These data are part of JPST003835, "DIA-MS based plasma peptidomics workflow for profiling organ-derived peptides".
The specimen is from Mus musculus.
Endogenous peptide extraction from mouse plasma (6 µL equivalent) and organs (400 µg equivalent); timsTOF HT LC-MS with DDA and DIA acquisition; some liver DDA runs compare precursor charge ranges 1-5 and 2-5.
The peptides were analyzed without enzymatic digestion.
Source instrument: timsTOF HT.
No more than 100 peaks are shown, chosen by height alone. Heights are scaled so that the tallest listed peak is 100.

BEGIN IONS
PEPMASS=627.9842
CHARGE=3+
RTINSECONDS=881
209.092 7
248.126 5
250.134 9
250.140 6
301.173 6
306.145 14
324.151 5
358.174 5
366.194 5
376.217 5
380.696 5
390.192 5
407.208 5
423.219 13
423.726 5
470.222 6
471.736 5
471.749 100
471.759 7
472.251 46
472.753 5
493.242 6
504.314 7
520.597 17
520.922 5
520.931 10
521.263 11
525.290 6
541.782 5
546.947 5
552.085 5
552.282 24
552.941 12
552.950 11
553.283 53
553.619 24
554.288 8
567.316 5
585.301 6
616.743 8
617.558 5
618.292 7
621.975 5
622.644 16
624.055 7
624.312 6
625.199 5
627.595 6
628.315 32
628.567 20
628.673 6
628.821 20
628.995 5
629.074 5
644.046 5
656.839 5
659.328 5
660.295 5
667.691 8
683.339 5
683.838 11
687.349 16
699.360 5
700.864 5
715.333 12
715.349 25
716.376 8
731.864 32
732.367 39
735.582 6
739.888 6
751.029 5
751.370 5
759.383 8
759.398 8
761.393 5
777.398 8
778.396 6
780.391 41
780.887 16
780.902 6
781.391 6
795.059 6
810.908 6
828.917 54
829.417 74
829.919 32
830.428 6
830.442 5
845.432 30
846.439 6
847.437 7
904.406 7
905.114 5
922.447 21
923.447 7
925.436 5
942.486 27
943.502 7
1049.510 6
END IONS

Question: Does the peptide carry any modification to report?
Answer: No modifications to list.

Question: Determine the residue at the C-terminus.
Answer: It is glutamine (Q).

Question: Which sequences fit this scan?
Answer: {"QPPPPPYYPPEDKKTQ": "99%"}

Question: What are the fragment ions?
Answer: 209.092 b2-NH3, 248.126 y2, 301.173 y5-H2O(2+), 306.145 b3-NH3, 358.174 int. PPY, 376.217 y3, 423.219 y7(2+), 470.222 int. PEDK, 471.749 y8(2+), 472.251 y8(2+) iso1, 472.753 y8(2+) iso2, 504.314 y4, 520.597 y13(3+), 520.931 y13(3+) iso1, 521.263 y13(3+) iso2, 552.282 int. PPPPY, 552.950 y14(3+), 553.283 y9(2+), 585.301 y15(3+), 618.292 int. PPPYY, 621.975 p-H2O(3+), 683.339 y11(2+), 715.349 int. PPPPYY, 731.864 y12(2+), 732.367 y12(2+) iso1, 759.383 b7-H2O, 777.398 b7, 778.396 b7 iso1, 780.391 y13(2+), 780.887 y13(2+) iso1, 781.391 y13(2+) iso2, 828.917 y14(2+), 829.417 y14(2+) iso1, 829.919 y14(2+) iso2, 830.428 y14(2+) iso3, 845.432 y7, 846.439 y7 iso1, 922.447 b8-H2O, 923.447 b8-H2O iso1, 942.486 y8